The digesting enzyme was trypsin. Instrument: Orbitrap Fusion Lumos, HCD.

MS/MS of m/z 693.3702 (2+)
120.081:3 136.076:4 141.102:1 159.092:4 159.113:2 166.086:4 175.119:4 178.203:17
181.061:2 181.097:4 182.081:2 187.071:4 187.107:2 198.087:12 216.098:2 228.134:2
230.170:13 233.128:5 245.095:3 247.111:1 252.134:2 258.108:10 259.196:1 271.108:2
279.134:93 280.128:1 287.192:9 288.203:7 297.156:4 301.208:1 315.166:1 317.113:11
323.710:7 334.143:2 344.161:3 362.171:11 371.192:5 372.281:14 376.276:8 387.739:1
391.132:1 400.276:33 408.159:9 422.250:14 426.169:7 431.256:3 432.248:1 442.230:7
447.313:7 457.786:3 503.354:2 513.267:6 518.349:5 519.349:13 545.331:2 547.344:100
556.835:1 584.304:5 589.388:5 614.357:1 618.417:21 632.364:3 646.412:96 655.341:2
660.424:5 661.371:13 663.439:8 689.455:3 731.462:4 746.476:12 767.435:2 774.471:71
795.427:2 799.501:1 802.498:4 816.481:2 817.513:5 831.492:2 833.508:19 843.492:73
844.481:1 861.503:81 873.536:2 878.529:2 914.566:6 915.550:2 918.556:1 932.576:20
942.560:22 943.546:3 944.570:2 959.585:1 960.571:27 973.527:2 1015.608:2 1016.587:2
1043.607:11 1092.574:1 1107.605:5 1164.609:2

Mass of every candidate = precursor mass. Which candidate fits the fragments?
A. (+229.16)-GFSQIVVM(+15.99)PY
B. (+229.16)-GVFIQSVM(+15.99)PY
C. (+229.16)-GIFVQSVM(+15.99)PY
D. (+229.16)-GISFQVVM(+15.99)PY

C

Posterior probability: 0.99
Annotated peaks:
- F immonium, 120.08
- Y immonium, 136.08
- SV-CO internal, 159.11
- y1, 182.08
- SV internal, 187.11
- QS-H2O internal, 198.09
- QS internal, 216.10
- VQ internal, 228.13
- tag ion, 230.17
- M(+15.99)P internal, 245.10
- VM(+15.99) internal, 247.11
- a1, 259.20
- y2, 279.13
- b1, 287.19
- VQS-H2O internal, 297.16
- VQS internal, 315.17
- SVM(+15.99) internal, 334.14
- y3-CH4SO, 362.17
- a2, 372.28
- b2, 400.28
- y3-H2O, 408.16
- y3, 426.17
- a3, 519.35
- b3, 547.34
- a4, 618.42
- b4, 646.41
- precursor-CH4SO++, 661.37
- a5, 746.48
- b5, 774.47
- a6, 833.51
- b6-H2O, 843.49
- b6-NH3, 844.48
- b6, 861.50
- a7, 932.58
- b7-H2O, 942.56
- b7-NH3, 943.55
- b7, 960.57
- b8-CH4SO, 1043.61
- b8, 1107.61